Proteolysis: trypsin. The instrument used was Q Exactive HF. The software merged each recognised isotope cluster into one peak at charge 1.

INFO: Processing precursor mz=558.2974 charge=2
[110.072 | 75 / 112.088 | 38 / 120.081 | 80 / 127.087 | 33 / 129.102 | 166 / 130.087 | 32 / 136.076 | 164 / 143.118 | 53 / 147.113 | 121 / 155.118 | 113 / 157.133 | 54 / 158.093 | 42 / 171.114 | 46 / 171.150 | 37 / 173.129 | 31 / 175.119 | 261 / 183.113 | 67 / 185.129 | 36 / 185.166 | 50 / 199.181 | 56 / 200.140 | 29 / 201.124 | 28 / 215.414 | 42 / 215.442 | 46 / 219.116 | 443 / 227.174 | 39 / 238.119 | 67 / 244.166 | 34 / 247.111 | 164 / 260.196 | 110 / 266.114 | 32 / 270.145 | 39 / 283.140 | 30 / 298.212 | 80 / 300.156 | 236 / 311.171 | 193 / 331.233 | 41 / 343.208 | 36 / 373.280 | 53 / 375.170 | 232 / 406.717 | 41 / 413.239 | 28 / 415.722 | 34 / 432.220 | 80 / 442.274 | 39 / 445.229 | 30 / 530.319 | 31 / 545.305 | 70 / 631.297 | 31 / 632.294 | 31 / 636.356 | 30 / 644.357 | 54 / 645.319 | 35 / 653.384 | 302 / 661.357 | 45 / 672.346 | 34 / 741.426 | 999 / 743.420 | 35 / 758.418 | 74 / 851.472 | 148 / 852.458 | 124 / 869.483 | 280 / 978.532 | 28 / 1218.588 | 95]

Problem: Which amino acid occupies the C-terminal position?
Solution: R, that is, arginine.

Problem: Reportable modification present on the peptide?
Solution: Yes. To report: oxidation on M1.

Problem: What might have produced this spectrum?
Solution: M[Oxidation]VQPVIQER
Match confidence: very high, 99%
Lower-ranked matches: n/a

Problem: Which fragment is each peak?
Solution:
112.088,immonium R-NH3
158.093,y1-NH3
175.119,y1
183.113,b2-CH4SO
219.116,a2
247.111,b2
311.171,b3-CH4SO
375.170,b3
432.220,y3
545.305,y4
741.426,y6
851.472,y7-H2O
852.458,y7-NH3
869.483,y7

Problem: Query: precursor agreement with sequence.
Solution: Using the theoretical m/z of 558.2975, one obtains an error of -0.2 ppm.

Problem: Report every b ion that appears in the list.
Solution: b2 and b3.

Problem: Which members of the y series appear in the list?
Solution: y1, y3, y4, y6 and y7.

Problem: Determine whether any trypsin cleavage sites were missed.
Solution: No missed cleavages.